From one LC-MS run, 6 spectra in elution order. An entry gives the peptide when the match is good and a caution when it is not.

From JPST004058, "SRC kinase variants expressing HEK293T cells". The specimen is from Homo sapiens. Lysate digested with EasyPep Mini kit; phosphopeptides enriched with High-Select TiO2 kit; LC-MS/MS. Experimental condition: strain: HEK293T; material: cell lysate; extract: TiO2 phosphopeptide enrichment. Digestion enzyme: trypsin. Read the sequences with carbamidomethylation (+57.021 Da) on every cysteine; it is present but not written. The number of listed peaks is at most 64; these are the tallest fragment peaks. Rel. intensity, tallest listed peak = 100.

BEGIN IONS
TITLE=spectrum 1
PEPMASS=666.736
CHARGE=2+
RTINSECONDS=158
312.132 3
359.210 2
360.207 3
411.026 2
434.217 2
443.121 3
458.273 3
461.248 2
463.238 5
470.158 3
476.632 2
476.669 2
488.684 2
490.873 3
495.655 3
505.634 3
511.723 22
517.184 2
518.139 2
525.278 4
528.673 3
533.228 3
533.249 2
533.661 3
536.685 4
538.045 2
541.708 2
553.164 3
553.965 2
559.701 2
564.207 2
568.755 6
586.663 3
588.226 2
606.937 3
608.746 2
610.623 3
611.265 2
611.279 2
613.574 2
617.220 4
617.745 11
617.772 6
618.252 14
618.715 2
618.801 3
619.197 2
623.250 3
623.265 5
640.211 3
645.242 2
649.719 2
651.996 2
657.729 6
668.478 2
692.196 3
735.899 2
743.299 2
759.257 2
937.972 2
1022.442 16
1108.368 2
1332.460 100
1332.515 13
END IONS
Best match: SHSGS[Phospho]SSPS[Phospho]PSR - doubtful; SHS[Phospho]GSSSPS[Phospho]PSR - doubtful; SHSGSSS[Phospho]PS[Phospho]PSR - doubtful; S[Phospho]HSGSSSPS[Phospho]PSR - doubtful
Annotation (top candidate): 312.132 -> b3; 359.210 -> y3; 518.139 -> b5-H2O; 525.278 -> y5-H3PO4; 617.745 -> precursor-H3PO4++; 618.252 -> precursor-H3PO4++ M+1; 623.250 -> y5; 657.729 -> precursor-H2O++; 692.196 -> b7-H2O; 1108.368 -> y10; 1332.460 -> precursor

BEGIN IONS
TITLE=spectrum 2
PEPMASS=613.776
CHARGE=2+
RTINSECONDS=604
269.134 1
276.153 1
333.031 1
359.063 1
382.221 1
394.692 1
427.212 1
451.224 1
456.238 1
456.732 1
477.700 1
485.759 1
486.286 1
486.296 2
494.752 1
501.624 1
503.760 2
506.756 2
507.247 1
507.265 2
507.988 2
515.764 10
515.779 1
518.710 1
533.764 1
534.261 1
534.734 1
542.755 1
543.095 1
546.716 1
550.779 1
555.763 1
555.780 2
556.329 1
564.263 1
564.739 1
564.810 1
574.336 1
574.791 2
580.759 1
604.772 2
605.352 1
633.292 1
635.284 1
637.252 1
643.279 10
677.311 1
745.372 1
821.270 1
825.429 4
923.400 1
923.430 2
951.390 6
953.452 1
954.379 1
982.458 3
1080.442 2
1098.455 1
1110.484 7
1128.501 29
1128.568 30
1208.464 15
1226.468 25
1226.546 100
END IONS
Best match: GSSERGS[Phospho]PIEK - leaning; GSS[Phospho]ERGSPIEK - doubtful
Source protein: Zinc finger transcription factor Trps1 (TRPS1, Q9UHF7) | Position in protein: 1060-1070
Annotation (top candidate): 276.153 -> y2; 427.212 -> b9-H3PO4++; 486.296 -> y4; 604.772 -> precursor-H2O++; 635.284 -> y5-H2O; 643.279 -> b7-H3PO4; 821.270 -> b8-NH3; 923.400 -> a9; 951.390 -> b9; 982.458 -> b10-H3PO4; 1080.442 -> b10; 1226.546 -> precursor

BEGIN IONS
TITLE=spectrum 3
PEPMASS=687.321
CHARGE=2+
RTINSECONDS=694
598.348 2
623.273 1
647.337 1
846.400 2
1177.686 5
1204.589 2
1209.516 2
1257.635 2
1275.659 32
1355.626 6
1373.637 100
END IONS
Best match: VRS[Phospho]PTRS[Phospho]PSVK - tentative
Annotation: 846.400 -> b7-H3PO4; 1209.516 -> b10-H2O; 1373.637 -> precursor

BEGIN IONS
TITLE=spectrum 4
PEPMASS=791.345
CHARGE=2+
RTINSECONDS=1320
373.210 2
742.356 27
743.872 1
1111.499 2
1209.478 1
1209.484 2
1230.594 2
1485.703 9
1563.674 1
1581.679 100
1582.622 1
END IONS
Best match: [Acetyl]-AAS[Phospho]DTERDGLAPEK - tentative
Annotation: 373.210 -> y3; 742.356 -> precursor-H3PO4++; 1111.499 -> b11-H3PO4; 1209.478 -> b11; 1230.594 -> y11; 1581.679 -> precursor

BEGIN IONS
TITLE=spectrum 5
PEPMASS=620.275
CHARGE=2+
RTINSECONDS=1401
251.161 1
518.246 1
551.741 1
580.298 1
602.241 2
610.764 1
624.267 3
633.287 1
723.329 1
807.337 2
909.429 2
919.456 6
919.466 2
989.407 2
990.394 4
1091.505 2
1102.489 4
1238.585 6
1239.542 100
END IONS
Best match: HLY[Phospho]LAEEER - fairly confident
Monoisotopic mass: 1238.5333 Da | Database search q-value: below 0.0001 | Source protein: Thyroid transcription factor 1-associated protein 26 (CCDC59, Q9P031) | Position in protein: 95-103 | Order taken from the database: Y3-L4, A5-E6, E7-R9
Annotation: 551.741 -> y8++; 633.287 -> y5; 807.337 -> b6; 989.407 -> y7; 1102.489 -> y8; 1239.542 -> precursor

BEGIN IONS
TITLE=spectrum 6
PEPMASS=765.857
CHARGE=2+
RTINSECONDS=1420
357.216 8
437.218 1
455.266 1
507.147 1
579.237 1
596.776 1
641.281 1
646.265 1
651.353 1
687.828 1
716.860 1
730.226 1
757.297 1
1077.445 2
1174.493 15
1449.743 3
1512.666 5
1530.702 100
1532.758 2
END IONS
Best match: KLDPPGGQFY[Phospho]NSK - tentative; KLDPPGGQFYNS[Phospho]K - doubtful
Annotation (top candidate): 357.216 -> b3; 579.237 -> y10-NH3++; 716.860 -> precursor-H3PO4++; 1077.445 -> y9; 1174.493 -> y10; 1530.702 -> precursor